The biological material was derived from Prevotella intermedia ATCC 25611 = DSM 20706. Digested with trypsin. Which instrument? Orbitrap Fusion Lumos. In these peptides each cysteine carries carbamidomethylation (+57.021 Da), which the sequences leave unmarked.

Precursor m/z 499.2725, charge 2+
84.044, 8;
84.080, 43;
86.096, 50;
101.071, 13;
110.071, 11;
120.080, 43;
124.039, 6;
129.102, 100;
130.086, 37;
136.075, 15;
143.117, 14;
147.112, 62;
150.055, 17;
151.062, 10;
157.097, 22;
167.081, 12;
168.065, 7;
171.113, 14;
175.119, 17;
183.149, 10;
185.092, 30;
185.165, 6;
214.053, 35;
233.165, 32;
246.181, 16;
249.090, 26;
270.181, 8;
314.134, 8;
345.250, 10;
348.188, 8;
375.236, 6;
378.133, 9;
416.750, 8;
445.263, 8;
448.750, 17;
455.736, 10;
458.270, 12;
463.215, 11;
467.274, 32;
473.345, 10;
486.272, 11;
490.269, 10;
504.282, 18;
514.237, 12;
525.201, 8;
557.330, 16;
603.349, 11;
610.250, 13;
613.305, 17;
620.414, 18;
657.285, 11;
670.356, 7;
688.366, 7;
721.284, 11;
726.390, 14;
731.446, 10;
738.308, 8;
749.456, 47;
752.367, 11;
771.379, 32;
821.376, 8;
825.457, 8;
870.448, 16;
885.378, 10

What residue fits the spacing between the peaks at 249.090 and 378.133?
The spacing of 129.043 matches glutamate (E), whose residue mass is 129.043.

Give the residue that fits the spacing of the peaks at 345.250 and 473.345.
The gap equals 128.095 and corresponds to lysine (K), which has a residue mass of 128.095.

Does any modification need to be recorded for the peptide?
Yes, list oxidation on M2.

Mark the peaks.
84.044 is immonium E-H2O; 84.080 is immonium K-NH3; 120.080 is immonium F; 129.102 is y1-H2O; 130.086 is y1-NH3; 147.112 is y1; 185.092 is b2-CH4SO; 246.181 is y2; 249.090 is b2; 314.134 is b3-CH4SO; 345.250 is y3; 375.236 is int(FKV); 378.133 is b3; 416.750 is y7-CH4SO++; 448.750 is y7++; 467.274 is precursor-CH4SO++; 473.345 is y4; 490.269 is precursor-H2O++; 504.282 is int(EFKV); 525.201 is b4; 620.414 is y5; 688.366 is b6-CH4SO; 731.446 is y6-H2O; 749.456 is y6; 752.367 is b6

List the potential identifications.
TM(+15.99)EFKVVK (confidence 0.99)
Probably co-isolated: AVVLVSHDR/2 at m/z 498.28, with 171.113 is b2; 175.119 is y1; 270.181 is b3; 514.237 is y4; 613.305 is y5; 726.390 is y6; 825.457 is y7